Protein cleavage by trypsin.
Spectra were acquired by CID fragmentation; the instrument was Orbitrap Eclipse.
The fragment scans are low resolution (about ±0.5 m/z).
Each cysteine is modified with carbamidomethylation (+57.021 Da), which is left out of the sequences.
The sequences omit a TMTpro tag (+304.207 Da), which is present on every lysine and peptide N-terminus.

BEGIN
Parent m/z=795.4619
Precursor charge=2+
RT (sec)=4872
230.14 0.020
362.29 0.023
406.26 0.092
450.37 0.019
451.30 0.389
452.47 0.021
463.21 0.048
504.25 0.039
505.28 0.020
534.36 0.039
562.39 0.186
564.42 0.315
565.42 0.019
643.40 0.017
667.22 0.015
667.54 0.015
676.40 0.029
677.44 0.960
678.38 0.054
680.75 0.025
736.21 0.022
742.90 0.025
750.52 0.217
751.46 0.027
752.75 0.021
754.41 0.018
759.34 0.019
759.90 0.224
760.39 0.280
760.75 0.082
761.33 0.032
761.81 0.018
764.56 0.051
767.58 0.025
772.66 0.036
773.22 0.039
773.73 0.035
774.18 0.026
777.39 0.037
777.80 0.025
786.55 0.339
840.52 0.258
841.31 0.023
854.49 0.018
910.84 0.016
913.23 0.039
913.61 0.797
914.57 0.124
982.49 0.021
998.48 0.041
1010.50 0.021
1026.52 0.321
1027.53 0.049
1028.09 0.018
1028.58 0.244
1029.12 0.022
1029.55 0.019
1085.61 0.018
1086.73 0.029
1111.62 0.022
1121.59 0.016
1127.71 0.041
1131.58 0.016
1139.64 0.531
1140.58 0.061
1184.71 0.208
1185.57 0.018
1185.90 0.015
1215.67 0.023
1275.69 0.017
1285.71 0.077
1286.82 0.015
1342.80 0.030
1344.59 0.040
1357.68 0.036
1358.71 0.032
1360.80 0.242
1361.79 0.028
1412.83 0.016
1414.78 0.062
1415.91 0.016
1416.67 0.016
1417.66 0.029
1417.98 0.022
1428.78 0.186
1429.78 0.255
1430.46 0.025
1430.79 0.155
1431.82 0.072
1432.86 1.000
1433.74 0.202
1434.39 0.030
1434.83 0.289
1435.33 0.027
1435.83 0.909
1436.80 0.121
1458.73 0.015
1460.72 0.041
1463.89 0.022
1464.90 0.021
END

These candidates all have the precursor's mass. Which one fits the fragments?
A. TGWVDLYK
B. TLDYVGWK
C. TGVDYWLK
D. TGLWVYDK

C (TGVDYWLK). How many b and y ions does each candidate match? 7 for A, 4 for B, 14 for C and 7 for D.

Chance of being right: 0.99
Peak labels: b1+ (406.26) | y1+ (451.30) | y1+ iso1 (452.47) | b2+ (463.21) | a3+ (534.36) | b3+ (562.39) | y2+ (564.42) | y2+ iso1 (565.42) | b4+ (677.44) | b4+ iso1 (678.38) | y3+ (750.52) | y3+ iso1 (751.46) | parent-H2O++ (786.55) | b5+ (840.52) | y4+ (913.61) | y4+ iso1 (914.57) | y5-H2O+ (1010.50) | b6+ (1026.52) | b6+ iso1 (1027.53) | y5+ (1028.58) | a7+ (1111.62) | b7-H2O+ (1121.59) | y6+ (1127.71) | b7+ (1139.64) | b7+ iso1 (1140.58) | y7+ (1184.71) | y7+ iso1 (1185.57)